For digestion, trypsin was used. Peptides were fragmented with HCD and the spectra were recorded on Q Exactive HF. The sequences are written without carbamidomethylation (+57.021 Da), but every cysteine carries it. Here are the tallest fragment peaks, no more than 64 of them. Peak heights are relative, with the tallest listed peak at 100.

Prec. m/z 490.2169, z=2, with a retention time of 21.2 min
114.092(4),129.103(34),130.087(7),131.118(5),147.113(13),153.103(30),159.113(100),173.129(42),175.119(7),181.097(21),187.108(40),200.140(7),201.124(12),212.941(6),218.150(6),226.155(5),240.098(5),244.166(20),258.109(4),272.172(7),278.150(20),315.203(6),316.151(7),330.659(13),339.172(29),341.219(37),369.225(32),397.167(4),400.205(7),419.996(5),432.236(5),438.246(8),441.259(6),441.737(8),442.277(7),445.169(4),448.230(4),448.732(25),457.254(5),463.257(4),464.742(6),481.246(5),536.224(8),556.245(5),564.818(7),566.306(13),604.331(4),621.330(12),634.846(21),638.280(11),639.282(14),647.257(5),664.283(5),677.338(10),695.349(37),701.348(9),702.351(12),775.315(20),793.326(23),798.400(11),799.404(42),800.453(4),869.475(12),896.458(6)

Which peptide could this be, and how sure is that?
SVEQS(+79.97)PPR
How sure: 99%

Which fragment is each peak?
a2 159.113; y1 175.119; b2 187.108; y2 272.172; b3 316.151; y3 369.225; y6^2 397.167; y4-H3PO4 438.246; y4 536.224; y5-H3PO4 566.306; y5-NH3 647.257; y5 664.283; y6-H3PO4 695.349; y6-H2O 775.315; y6 793.326

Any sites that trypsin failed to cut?
Missed sites: 0.

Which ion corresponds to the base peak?
For m/z 159.113, the assignment is a2: the first 2 residues (SV), charge 1+, minus CO.

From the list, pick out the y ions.
y1, y2, y3, y4, y5 and y6.

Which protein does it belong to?
Dapper homolog 3 (DACT3, Q96B18), residues 387 to 394.